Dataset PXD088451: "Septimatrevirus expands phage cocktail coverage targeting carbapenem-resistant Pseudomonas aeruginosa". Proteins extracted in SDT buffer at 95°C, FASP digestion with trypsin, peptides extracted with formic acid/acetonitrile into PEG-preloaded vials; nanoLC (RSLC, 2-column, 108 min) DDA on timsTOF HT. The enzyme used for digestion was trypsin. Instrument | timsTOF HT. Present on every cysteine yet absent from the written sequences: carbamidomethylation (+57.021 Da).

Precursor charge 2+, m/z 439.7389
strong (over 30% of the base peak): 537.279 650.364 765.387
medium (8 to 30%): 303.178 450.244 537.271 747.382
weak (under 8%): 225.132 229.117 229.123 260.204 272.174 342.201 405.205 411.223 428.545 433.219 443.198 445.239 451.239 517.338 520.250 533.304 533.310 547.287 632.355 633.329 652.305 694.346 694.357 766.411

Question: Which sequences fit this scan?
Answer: LDLSFGAR
Estimated confidence: very high, 99%
Alternative assignments: none

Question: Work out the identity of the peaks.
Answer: 229.117 is b2 | 303.178 is y3 | 342.201 is b3 | 411.223 is b4-H2O | 433.219 is y4-NH3 | 450.244 is y4 | 520.250 is y5-NH3 | 537.279 is y5 | 632.355 is y6-H2O | 633.329 is b6 | 650.364 is y6 | 747.382 is y7-H2O | 765.387 is y7

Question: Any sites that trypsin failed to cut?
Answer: No missed sites.

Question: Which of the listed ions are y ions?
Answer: y3, y4, y5, y6 and y7.